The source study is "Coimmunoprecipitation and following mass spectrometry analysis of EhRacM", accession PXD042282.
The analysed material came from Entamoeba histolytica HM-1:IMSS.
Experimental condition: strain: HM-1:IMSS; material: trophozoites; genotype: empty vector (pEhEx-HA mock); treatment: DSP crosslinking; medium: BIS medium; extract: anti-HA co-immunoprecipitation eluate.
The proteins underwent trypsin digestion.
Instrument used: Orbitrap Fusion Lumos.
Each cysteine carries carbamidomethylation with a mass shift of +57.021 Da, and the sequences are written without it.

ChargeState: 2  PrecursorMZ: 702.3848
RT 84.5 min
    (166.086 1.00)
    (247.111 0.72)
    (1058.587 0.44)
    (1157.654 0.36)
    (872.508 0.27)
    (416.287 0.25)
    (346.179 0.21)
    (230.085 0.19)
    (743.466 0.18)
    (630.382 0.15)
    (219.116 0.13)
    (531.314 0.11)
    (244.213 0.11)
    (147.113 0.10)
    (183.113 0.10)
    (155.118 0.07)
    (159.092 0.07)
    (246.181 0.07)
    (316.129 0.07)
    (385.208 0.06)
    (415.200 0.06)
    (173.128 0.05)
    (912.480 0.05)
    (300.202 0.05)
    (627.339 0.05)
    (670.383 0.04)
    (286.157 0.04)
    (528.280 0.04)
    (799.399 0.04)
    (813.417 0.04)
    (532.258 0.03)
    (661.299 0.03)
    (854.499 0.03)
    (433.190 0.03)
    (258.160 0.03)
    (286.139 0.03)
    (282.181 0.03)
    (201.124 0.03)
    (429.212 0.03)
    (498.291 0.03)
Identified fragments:
147.11: y1
246.18: y2
416.29: y4
531.31: y5
630.38: y6
743.47: y7
872.51: y8
1058.59: y9
1157.65: y10
247.11: b2
346.18: b3
532.26: b4
661.30: b5
854.50: y8-18
183.11: b2-64
282.18: b3-64
219.12: a2
670.38: parent-64^2
258.16: int VW-28
286.14: int DGL
286.16: int VW
316.13: int WE
385.21: int IVDG
415.20: int VWE
429.21: int WEI
433.19: int M[+15.9949]VW
528.28: int VWEI
159.09: imm(W)
Top candidate: VM[+15.9949]VWEIVDGLVK (confidence 99%)
Modified residues: oxidation on M2
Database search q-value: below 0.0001
Organism: Entamoeba histolytica
Observed mass: 1402.755 Da
Order not shown by the fragments: V1-M2, G9-L10